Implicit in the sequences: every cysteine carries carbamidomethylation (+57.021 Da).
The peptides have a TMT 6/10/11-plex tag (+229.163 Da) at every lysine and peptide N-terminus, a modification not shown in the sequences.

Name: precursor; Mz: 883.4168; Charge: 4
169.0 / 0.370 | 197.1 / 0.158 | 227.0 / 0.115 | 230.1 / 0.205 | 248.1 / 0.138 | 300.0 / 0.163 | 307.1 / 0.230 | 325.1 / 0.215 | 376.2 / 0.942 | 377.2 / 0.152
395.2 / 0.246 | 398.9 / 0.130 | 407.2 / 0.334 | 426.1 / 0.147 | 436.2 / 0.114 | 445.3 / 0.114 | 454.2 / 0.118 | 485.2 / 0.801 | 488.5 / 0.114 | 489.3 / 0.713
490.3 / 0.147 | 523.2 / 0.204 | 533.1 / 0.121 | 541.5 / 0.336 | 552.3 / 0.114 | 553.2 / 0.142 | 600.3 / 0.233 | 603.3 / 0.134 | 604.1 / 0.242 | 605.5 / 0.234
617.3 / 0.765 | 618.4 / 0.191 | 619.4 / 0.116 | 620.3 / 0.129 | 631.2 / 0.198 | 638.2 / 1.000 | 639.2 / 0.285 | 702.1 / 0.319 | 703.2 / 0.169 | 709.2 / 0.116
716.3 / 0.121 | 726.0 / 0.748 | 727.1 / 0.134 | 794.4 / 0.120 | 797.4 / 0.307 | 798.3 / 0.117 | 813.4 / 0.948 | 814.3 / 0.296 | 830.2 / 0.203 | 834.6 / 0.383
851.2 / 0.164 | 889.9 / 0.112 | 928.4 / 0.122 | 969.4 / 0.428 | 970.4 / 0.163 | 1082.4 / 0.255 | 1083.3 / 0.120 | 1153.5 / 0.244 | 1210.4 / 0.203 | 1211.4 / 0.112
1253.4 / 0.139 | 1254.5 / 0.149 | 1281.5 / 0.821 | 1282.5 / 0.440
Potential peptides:
1) SHVEDGDIAGAPAS[Phospho]S[Phospho]PEAPPAEQDPVQLK | very high
Elemental formula: C140[13C]8H236N36[15N]2O57P2
Error: -1.1 ppm
Matched intensity: 56%
Backbone bonds with an ion: 13 of 28
Protein match: Ribosome-binding protein 1 (RRBP1, Q9P2E9)
Protein positions: 1263-1291
Fragment assignments: y1 = 376.2, y1 13C = 377.2, y5++ = 407.2, a2 = 426.1, b2-H2O = 436.2, b2 = 454.2, b7++ = 485.2, y2 = 489.3, y2 13C = 490.3, b3 = 553.2, y3-NH3 = 600.3, y3 = 617.3, y3 13C = 618.4, y4 or b13-H2O++ = 716.3, y11++ = 726.0, b5 = 797.4, b5 13C = 798.3, y5 = 813.4, y5 13C = 814.3, y6 = 928.4, b7 = 969.4, b7 13C = 970.4, b8 = 1082.4, b8 13C = 1083.3, b9 = 1153.5, b10 = 1210.4, b10 13C = 1211.4, b11 or y22++ = 1281.5

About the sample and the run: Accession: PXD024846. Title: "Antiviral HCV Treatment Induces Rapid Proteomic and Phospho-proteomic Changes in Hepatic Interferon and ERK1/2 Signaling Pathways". Organism of origin: Homo sapiens. Experimental condition: material: liver biopsy; clinical group: chronic hepatitis C virus infection; treatment: before and after direct-acting antiviral therapy mixed in TMT plex. Data were collected on Orbitrap Fusion. Expect fragment mass errors of up to 0.5 m/z.